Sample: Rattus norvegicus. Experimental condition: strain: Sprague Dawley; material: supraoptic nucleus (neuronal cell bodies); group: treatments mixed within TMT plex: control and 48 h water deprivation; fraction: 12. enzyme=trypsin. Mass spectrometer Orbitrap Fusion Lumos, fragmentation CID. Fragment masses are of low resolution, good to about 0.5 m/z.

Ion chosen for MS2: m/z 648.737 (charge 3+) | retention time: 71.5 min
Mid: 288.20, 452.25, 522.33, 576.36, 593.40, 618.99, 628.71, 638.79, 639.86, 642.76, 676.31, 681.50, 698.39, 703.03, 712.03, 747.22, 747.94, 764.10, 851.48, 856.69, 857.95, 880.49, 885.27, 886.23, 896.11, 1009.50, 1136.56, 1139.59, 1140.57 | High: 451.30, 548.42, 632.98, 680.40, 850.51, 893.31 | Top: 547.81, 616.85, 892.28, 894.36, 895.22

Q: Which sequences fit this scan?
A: [+304.2071]-LK[+304.2071]EDGISAAK[+304.2071] (prob. 0.99)

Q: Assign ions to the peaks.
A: 547.81 y8++ or b4++, 632.98 b6++, 850.51 y6, 680.40 y4, 451.30 y1, 642.76 precursor-H2O+++, 712.03 b8++, 747.22 b9++, 522.33 y2, 851.48 y6 isotope, 593.40 y3, 703.03 b8-H2O++, 764.10 y9++, 676.31 b7++, 681.50 y4 isotope, 452.25 y1 isotope

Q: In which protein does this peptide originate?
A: Guanine nucleotide-binding protein G(o) subunit alpha (Gnao1, P59215), residues 23 to 32.